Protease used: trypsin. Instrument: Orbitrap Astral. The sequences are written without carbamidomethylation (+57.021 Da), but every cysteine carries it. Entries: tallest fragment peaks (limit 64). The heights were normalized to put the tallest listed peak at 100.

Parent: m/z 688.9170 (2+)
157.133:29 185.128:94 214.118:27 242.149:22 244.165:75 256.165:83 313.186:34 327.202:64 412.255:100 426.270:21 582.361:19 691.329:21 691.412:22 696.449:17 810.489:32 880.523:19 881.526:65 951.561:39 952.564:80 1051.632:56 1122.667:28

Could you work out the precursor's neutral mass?
Taking the proton mass 1.00728 off the m/z and then multiplying by 2 gives 1375.819 Da.

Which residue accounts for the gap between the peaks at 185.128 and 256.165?
The spacing comes out at 71.037. That corresponds to alanine (A), residue mass 71.037.

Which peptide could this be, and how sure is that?
LAAAVAANLGLPAPK
Est. probability: 0.99

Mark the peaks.
244.165 is y2; 412.255 is y4; 582.361 is y6; 880.523 is y9; 951.561 is y10; 185.128 is b2; 256.165 is b3; 327.202 is b4; 426.270 is b5; 157.133 is a2; 214.118 is int AAA; 242.149 is int AAV; 313.186 is int AAAV

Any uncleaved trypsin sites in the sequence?
No missed sites.

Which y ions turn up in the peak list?
y2, y4, y6, y9 and y10.

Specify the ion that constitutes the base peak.
What appears at m/z 412.255 is y4, namely the last 4 residues (PAPK), charge 1+.

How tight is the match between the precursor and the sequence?
Theory gives m/z 688.9166; the error is then +0.5 ppm.